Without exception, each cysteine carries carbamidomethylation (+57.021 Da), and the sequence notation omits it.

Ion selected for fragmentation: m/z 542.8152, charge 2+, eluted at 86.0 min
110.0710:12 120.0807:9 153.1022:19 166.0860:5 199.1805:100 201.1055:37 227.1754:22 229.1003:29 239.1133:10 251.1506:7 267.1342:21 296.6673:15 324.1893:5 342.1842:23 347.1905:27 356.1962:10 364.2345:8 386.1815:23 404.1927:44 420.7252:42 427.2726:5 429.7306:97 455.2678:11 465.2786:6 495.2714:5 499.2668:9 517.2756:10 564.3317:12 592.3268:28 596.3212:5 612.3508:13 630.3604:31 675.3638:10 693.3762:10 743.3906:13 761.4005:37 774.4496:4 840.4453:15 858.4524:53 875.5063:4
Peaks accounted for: y1 +F at 166.0860 | y2 +T at 267.1342 | y3 +H at 404.1927 | y4 +I at 517.2756 | y5 +L at 630.3604 | y6 +M at 761.4005 | y7 +P at 858.4524 | y7^2 at 429.7306 | b2 +LL at 227.1754 | b4 +PM at 455.2678 | y3-18 at 386.1815 | y4-18 at 499.2668 | y5-18 at 612.3508 | y6-18 at 743.3906 | y7-18 at 840.4453 | y7-18^2 at 420.7252 | a2 at 199.1805 | a4 at 427.2726 | internal PM-28 at 201.1055 | internal PM at 229.1003 | internal HT at 239.1133 | internal IH at 251.1506 | internal LPM at 342.1842 | internal LIH at 364.2345 | internal LIHT at 465.2786 | internal MLIH at 495.2714 | internal PMLIH at 592.3268 | internal PMLIHT at 693.3762 | immonium H at 110.0710 | immonium F at 120.0807
Rank 1: LLPMLIHTF
Conf.: confident
Modifications: none
Precursor mass error: +0.7 ppm
Explained intensity: 87%
Bonds covered: 7 of 8
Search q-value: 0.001
Precursor neutral mass: 1083.616 Da
Cleavage: one end was not made by the enzyme
Residues the ladder does not order: none

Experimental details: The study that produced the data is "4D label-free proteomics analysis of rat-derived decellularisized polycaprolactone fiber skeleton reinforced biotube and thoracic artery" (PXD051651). Organism: Rattus norvegicus. Sample conditions: material: decellularized polycaprolactone fiber reinforced biotube. Protein cleavage by trypsin. Measured on Orbitrap Fusion (HCD).